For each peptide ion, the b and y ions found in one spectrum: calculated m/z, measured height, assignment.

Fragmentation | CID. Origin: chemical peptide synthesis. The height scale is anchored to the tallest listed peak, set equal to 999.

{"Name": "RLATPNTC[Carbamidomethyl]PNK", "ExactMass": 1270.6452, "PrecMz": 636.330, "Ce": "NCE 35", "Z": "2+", "peak_mz": [261.156, 270.169, 270.192, 310.147, 327.190, 341.230, 358.208, 367.169, 377.714, 415.695, 442.277, 457.729, 466.219, 506.256, 518.239, 539.330, 563.277, 619.287, 653.373, 733.330, 754.421, 830.383, 914.451, 931.430, 1002.467, 1011.504, 1115.551, 1125.547], "h": [49, 10, 10, 2, 13, 159, 381, 1, 26, 25, 334, 10, 7, 24, 142, 24, 35, 162, 83, 16, 269, 316, 999, 47, 19, 7, 46, 125], "assignment": ["y2+", "b5++", "b2+", "y5++", "b6++", "b3+", "y3+", "y6++", "b7++", "y7++", "b4+", "b8++", "y8++", "b9++", "y4+", "b5+", "b10++", "y5+", "b6+", "y6+", "b7+", "y7+", "b8+", "y8+", "y9+", "b9+", "y10+", "b10+"]}

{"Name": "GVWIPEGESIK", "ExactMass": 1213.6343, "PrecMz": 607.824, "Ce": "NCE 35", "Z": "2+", "peak_mz": [260.197, 267.150, 343.176, 347.229, 380.198, 436.740, 456.261, 476.271, 529.779, 533.293, 553.313, 579.314, 662.336, 682.356, 739.377, 759.388, 868.420, 872.472, 955.452, 1058.552, 1068.536], "h": [2, 3, 310, 5, 19, 3, 348, 11, 218, 24, 34, 50, 11, 16, 8, 999, 3, 128, 2, 34, 50], "assignment": ["y2+", "y5++", "b3+", "y3+", "y7++", "y8++", "b4+", "y4+", "y9++", "y5+", "b5+", "y10++", "y6+", "b6+", "b7+", "y7+", "b8+", "y8+", "b9+", "y9+", "b10+"]}

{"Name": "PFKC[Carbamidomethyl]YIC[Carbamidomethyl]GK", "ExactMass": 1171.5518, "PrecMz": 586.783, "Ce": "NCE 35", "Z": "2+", "peak_mz": [204.134, 239.128, 245.128, 267.131, 364.165, 373.223, 400.675, 405.204, 464.723, 477.249, 485.220, 513.730, 533.254, 538.257, 640.312, 696.317, 800.343, 809.401, 928.438, 969.432, 1026.454, 1075.506], "h": [63, 1, 175, 1, 278, 136, 7, 10, 533, 152, 13, 28, 144, 512, 292, 87, 999, 227, 718, 135, 62, 104], "assignment": ["y2+", "y4++", "b2+", "b4++", "y3+", "b3+", "y6++", "b6++", "y7++", "y4+", "b7++", "b8++", "b4+", "y8++", "y5+", "b5+", "y6+", "b6+", "y7+", "b7+", "b8+", "y8+"]}

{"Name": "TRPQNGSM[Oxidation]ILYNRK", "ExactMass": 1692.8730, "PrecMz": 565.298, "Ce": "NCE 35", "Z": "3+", "peak_mz": [178.108, 209.132, 242.137, 258.156, 290.664, 299.159, 303.214, 327.670, 347.206, 355.209, 371.186, 403.748, 417.257, 444.703, 477.266, 483.267, 501.245, 520.781, 549.292, 557.787, 580.320, 597.310, 606.314, 639.319, 654.332, 670.343, 693.404, 718.869, 741.364, 774.391, 806.488, 888.399, 953.524, 1001.483, 1040.556, 1097.577, 1114.567, 1211.620, 1277.631], "h": [3, 29, 443, 169, 97, 30, 382, 112, 264, 39, 217, 216, 245, 337, 181, 239, 622, 205, 368, 285, 999, 111, 91, 130, 153, 47, 732, 641, 198, 411, 300, 328, 34, 250, 14, 19, 63, 12, 2], "assignment": ["b3++", "y3++", "b4++", "b2+", "y4++", "b5++", "y2+", "b6++", "y5++", "b3+", "b7++", "y6++", "y3+", "b8++", "y7++", "b4+", "b9++", "y8++", "y9++", "b10++", "y4+", "b5+", "y10++", "b11++", "b6+", "y11++", "y5+", "y12++", "b7+", "b13++", "y6+", "b8+", "y7+", "b9+", "y8+", "y9+", "b10+", "y10+", "b11+"]}

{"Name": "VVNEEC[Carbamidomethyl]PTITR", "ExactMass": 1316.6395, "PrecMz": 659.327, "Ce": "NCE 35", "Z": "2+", "peak_mz": [199.144, 276.167, 294.179, 313.187, 374.195, 389.251, 438.716, 442.230, 490.298, 503.237, 560.259, 571.272, 587.351, 609.793, 731.303, 747.382, 828.356, 876.424, 929.403, 1005.467, 1042.487, 1119.510, 1143.535, 1218.578], "h": [53, 268, 6, 90, 54, 93, 23, 161, 56, 12, 999, 316, 790, 103, 329, 796, 47, 482, 31, 215, 183, 389, 76, 6], "assignment": ["b2+", "y2+", "y5++", "b3+", "y6++", "y3+", "y7++", "b4+", "y4+", "y8++", "y9++", "b5+", "y5+", "y10++", "b6+", "y6+", "b7+", "y7+", "b8+", "y8+", "b9+", "y9+", "b10+", "y10+"]}

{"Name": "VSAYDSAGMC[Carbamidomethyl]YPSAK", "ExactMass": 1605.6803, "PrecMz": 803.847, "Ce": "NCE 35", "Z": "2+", "peak_mz": [258.145, 305.182, 402.235, 421.208, 457.199, 492.717, 536.234, 536.235, 565.298, 593.747, 623.267, 675.279, 694.304, 710.797, 725.329, 751.326, 754.313, 856.369, 882.366, 913.391, 984.428, 1042.397, 1071.460, 1186.487, 1205.460, 1302.513, 1349.550, 1389.545, 1420.587, 1460.582, 1507.619], "h": [24, 46, 695, 50, 7, 12, 156, 156, 304, 12, 57, 171, 254, 271, 497, 129, 90, 211, 186, 999, 320, 131, 364, 354, 391, 20, 92, 25, 41, 104, 4], "assignment": ["b3+", "y3+", "y4+", "b4+", "y8++", "y9++", "y10++", "b5+", "y5+", "y11++", "b6+", "y12++", "b7+", "y13++", "y6+", "b8+", "y14++", "y7+", "b9+", "y8+", "y9+", "b10+", "y10+", "y11+", "b11+", "b12+", "y12+", "b13+", "y13+", "b14+", "y14+"]}

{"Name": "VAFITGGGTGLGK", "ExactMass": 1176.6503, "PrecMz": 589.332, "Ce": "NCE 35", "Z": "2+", "peak_mz": [171.113, 204.134, 266.658, 295.169, 317.218, 318.181, 374.203, 374.240, 430.745, 431.265, 475.287, 504.280, 532.309, 532.313, 539.798, 646.352, 646.356, 703.377, 747.400, 804.425, 860.484, 861.446, 974.531, 1007.552, 1031.552, 1078.589], "h": [12, 86, 1, 1, 35, 244, 70, 70, 10, 236, 41, 591, 313, 313, 27, 786, 786, 23, 999, 43, 265, 111, 200, 206, 33, 18], "assignment": ["b2+", "y2+", "y6++", "y7++", "y3+", "b3+", "y9++", "y4+", "y10++", "b4+", "y5+", "y11++", "y6+", "b5+", "y12++", "y8+", "b7+", "b8+", "y9+", "b9+", "y10+", "b10+", "b11+", "y11+", "b12+", "y12+"]}

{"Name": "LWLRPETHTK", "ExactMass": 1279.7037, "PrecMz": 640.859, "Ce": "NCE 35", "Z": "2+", "peak_mz": [248.160, 300.171, 308.158, 385.219, 398.229, 413.255, 486.267, 491.277, 517.283, 567.806, 569.356, 584.317, 615.310, 666.409, 712.362, 795.451, 868.464, 896.499, 981.548, 1033.558, 1134.605, 1167.627], "h": [152, 126, 13, 64, 26, 39, 327, 72, 260, 999, 261, 145, 61, 10, 166, 580, 53, 211, 132, 474, 102, 18], "assignment": ["y2+", "b2+", "y5++", "y3+", "b6++", "b3+", "y4+", "y8++", "b8++", "b9++", "b4+", "y9++", "y5+", "b5+", "y6+", "b6+", "y7+", "b7+", "y8+", "b8+", "b9+", "y9+"]}

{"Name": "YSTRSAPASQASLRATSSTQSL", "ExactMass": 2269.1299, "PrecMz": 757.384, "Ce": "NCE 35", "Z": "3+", "peak_mz": [219.134, 251.103, 298.145, 347.193, 352.150, 382.190, 448.240, 461.225, 508.251, 525.254, 532.291, 535.272, 560.773, 595.283, 604.289, 611.325, 622.304, 660.831, 666.321, 675.355, 723.352, 738.881, 763.373, 774.400, 794.389, 802.916, 824.924, 834.410, 838.434, 868.440, 911.956, 921.442, 950.490, 960.001, 962.480, 1010.525, 1026.509, 1049.501, 1054.041, 1063.574, 1070.025, 1120.538, 1150.606, 1207.570, 1221.643, 1320.654, 1349.702, 1436.734], "h": [20, 1, 16, 36, 8, 10, 64, 7, 30, 53, 8, 113, 74, 45, 106, 29, 185, 29, 30, 37, 83, 162, 4, 109, 44, 21, 999, 8, 8, 655, 541, 12, 42, 4, 478, 13, 972, 11, 13, 17, 89, 10, 23, 6, 7, 1, 1, 2], "assignment": ["y2+", "b2+", "b5++", "y3+", "b3+", "b7++", "y4+", "b9++", "b4+", "b10++", "y10++", "y5+", "b11++", "b5+", "b12++", "y12++", "y6+", "b13++", "b6+", "y13++", "y7+", "b14++", "b7+", "b15++", "y8+", "y16++", "b16++", "b8+", "y17++", "b17++", "b18++", "b9+", "y9+", "y19++", "b19++", "y20++", "b20++", "b10+", "y21++", "y10+", "b21++", "b11+", "y11+", "b12+", "y12+", "b13+", "y13+", "y14+"]}

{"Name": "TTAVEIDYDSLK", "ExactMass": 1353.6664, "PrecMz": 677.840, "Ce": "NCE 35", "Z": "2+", "peak_mz": [203.103, 260.197, 274.140, 347.229, 373.208, 427.219, 462.256, 491.740, 502.251, 541.274, 576.793, 615.335, 625.319, 627.317, 730.362, 740.346, 853.430, 893.425, 982.473, 1008.452, 1081.541, 1095.484, 1152.578, 1208.568, 1253.626], "h": [31, 10, 76, 53, 149, 1, 84, 12, 142, 15, 90, 149, 167, 33, 76, 474, 567, 43, 999, 57, 321, 14, 466, 20, 3], "assignment": ["b2+", "y2+", "b3+", "y3+", "b4+", "y7++", "y4+", "y8++", "b5+", "y9++", "y10++", "b6+", "y5+", "y11++", "b7+", "y6+", "y7+", "b8+", "y8+", "b9+", "y9+", "b10+", "y10+", "b11+", "y11+"]}